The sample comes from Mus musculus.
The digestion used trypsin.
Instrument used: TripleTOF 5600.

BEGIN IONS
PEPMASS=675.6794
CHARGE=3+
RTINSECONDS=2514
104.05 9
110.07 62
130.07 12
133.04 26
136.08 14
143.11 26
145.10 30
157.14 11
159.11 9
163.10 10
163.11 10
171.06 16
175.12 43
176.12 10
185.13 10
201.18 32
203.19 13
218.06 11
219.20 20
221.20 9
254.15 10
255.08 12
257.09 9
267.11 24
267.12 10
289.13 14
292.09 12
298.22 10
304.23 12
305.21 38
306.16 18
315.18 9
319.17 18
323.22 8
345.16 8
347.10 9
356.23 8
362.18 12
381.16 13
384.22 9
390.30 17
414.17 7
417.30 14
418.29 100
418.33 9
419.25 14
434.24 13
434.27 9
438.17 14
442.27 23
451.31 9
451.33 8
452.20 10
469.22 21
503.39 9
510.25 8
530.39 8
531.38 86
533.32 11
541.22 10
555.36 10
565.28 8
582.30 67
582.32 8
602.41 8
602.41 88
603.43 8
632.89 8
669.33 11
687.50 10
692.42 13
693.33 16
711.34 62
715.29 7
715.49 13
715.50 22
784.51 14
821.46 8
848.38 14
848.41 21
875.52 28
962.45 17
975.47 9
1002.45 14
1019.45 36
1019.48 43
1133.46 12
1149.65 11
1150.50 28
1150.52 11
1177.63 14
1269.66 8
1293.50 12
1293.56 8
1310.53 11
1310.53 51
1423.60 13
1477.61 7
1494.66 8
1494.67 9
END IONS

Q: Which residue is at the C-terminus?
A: Arginine, R.

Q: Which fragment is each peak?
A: 175.12 = y1 +R; 306.16 = y2 +M; 469.22 = y3 +Y; 582.30 = y4 +L; 711.34 = y5 +E; 848.41 = y6 +H; 962.45 = y7 +N; 1019.48 = y8 +G; 1150.52 = y9 +M; 1310.53 = y10 +C[Carbamidomethyl]; 1423.60 = y11 +L; 1494.67 = y12 +A; 418.29 = b1 +[iTRAQ8plex]-I; 531.38 = b2 +L; 602.41 = b3 +A; 715.50 = b4 +L; 875.52 = b5 +C[Carbamidomethyl]; 1177.63 = b8 +MGN; 289.13 = y2-NH3; 452.20 = y3-NH3; 565.28 = y4-NH3; 693.33 = y5-H2O; 1002.45 = y8-NH3; 1293.50 = y10-NH3; 390.30 = a1; 503.39 = a2; 687.50 = a4; 185.13 = LA internal; 267.11 = HE internal; 345.16 = ALC[Carbamidomethyl] internal; 438.17 = GNHE internal; 104.05 = immonium M; 110.07 = immonium H; 136.08 = immonium Y; 305.21 = intact tag

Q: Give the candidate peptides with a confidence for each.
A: [iTRAQ8plex]-ILALC[Carbamidomethyl]MGNHELYMR
Posterior probability: 0.99
Alternative assignments: none close

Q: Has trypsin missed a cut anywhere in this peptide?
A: None present.

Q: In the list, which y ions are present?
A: y1, y2, y3, y4, y5, y6, y7, y8, y9, y10, y11 and y12.

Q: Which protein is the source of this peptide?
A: Moesin (Msn, P26041), residues 280 to 293; number of other genes with the same peptide: 1.